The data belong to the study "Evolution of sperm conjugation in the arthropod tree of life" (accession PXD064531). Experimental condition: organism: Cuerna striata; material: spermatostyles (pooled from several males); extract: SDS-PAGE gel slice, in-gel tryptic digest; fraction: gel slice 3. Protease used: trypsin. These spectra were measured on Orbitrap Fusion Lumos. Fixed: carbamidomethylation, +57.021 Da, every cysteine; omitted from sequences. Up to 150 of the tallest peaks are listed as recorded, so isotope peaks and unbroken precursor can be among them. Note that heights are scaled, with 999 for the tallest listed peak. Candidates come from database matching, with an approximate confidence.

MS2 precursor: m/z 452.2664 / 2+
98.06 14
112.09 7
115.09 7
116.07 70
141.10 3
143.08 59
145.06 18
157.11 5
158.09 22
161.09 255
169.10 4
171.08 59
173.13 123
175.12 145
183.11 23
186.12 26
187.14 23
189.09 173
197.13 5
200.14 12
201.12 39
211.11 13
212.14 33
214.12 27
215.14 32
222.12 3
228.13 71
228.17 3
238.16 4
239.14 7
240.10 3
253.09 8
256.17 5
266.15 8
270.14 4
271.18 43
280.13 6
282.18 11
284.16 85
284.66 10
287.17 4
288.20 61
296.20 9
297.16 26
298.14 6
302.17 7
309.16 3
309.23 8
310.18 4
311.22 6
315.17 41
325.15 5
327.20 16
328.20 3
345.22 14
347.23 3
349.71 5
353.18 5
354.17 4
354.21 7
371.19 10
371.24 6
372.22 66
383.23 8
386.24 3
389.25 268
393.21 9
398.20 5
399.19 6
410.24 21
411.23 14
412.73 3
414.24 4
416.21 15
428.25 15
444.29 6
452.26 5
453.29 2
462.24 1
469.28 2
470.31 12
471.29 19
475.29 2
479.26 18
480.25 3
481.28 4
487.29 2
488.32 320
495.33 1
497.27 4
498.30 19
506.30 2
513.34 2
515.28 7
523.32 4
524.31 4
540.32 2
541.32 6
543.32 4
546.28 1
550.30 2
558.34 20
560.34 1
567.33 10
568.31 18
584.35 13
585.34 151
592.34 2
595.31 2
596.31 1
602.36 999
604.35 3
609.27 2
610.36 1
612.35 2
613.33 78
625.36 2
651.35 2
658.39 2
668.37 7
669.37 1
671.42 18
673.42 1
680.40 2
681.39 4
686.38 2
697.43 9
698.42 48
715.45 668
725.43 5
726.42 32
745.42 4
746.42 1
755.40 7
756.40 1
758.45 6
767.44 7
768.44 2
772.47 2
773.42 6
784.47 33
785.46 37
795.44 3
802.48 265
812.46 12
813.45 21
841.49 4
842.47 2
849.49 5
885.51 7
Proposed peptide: TSLNVTLR (almost certain)
Modified residues: none | Cleavages seen: 7 of 7 | Protein: Cytosol aminopeptidase (g.25466, A0A1B6F785) | Location: 253-260 | Precursor neutral mass: 902.518 Da | Order not fixed by the main ion series: none
Assigned peaks:
112.09,imm(R-17)
157.11,y_1-18
158.09,y_1-17
161.09,a_2
171.08,b_2-18
173.13,int. SL-28
175.12,y_1
183.11,int. SL-18
186.12,int. NV-28
187.14,int. TL-28
189.09,b_2
197.13,int. TL-18
200.14,int. LN-28
201.12,int. SL
214.12,int. NV
215.14,int. TL
228.13,int. LN
271.18,y_2-17
284.16,b_3-18
288.20,y_2
297.16,int. SLN-18
302.17,b_3
315.17,int. SLN
327.20,int. LNV
349.71,y_6-17(2+)
371.24,y_3-18
372.22,y_3-17
389.25,y_3
398.20,b_4-18
399.19,b_4-17
414.24,int. SLNV
416.21,b_4
428.25,int. LNVT
470.31,y_4-18
471.29,y_4-17
487.29,a_5
488.32,y_4
497.27,b_5-18
515.28,b_5
584.35,y_5-18
585.34,y_5-17
602.36,y_5
697.43,y_6-18
698.42,y_6-17
715.45,y_6
784.47,y_7-18
785.46,y_7-17
802.48,y_7